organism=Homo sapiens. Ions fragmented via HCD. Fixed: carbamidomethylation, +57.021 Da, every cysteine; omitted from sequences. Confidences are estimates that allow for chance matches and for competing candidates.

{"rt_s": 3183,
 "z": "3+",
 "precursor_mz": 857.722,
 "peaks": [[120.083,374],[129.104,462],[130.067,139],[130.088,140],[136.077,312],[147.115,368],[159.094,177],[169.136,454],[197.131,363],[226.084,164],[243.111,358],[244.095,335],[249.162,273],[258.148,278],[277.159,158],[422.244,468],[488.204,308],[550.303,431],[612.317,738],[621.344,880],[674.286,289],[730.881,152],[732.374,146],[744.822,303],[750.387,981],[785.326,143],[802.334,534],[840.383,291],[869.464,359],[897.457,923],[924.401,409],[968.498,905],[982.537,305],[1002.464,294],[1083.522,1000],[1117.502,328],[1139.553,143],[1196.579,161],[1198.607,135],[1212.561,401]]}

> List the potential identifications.
DKDEWQSLDQNEDAFEAQFQK 99%

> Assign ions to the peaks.
120.083  F immonium
129.104  y1-H2O
130.088  y1-NH3
147.115  y1
159.094  W immonium
243.111  QN internal
244.095  DQ internal
258.148  y2-NH3
422.244  y3
488.204  b4
550.303  y4
621.344  y5
674.286  b5
732.374  y6-H2O
744.822  b12++
750.387  y6
785.326  b6-NH3
897.457  y7
968.498  y8
1002.464  b8
1083.522  y9
1117.502  b9
1212.561  y10

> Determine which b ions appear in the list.
b4, b5, b8, b9 and b12.

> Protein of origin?
Mitotic checkpoint serine/threonine-protein kinase BUB1 (BUB1, O43683), residues 486 to 506.